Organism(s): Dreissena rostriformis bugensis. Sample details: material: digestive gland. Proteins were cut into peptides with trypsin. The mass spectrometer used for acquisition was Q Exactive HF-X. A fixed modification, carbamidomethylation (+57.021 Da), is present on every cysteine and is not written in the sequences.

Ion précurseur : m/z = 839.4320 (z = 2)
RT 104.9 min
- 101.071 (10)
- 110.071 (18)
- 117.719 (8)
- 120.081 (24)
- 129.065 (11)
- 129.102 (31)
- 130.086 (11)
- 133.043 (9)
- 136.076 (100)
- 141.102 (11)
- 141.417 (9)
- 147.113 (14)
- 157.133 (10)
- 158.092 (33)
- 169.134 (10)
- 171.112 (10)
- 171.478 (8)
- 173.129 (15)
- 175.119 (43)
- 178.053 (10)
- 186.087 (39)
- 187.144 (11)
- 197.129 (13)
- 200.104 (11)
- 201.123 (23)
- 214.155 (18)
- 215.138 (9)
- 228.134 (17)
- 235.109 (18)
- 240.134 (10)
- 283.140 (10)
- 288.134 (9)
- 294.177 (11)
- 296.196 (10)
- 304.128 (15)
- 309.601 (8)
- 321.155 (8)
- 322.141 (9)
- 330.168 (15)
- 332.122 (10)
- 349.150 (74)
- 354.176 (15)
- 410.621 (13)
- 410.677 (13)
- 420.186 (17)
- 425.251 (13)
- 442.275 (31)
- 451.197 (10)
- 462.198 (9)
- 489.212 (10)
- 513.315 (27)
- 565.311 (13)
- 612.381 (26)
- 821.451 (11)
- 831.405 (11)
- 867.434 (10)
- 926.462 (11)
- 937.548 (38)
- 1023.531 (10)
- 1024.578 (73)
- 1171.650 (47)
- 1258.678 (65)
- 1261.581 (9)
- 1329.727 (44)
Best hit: NAYASFSVPEVAPVAR - very strong, 99%
Modified residues: none
Formula: C76H116N20O23
Precursor error: -1.7 ppm
Intensity explained: 64%
Bond coverage: 10 of 15
Order taken from the database: N1-A2, V8-E10, P13-A15
Explained peaks:
immonium F	120.081
immonium Y	136.076
a2+	158.092
int. VP-CO	169.134
int. VA	171.112
y1+	175.119
b2+	186.087
int. VP	197.129
int. AY	235.109
int. YAS-H2O	304.128
a3+	321.155
int. YAS	322.141
b3-NH3+	332.122
b3+	349.150
b4+	420.186
y4-NH3+	425.251
y4+	442.275
b5-H2O+	489.212
y5+	513.315
y6+	612.381
y8-NH3+	821.451
y9+	937.548
y10+	1024.578
y11+	1171.650
y12+	1258.678
y13+	1329.727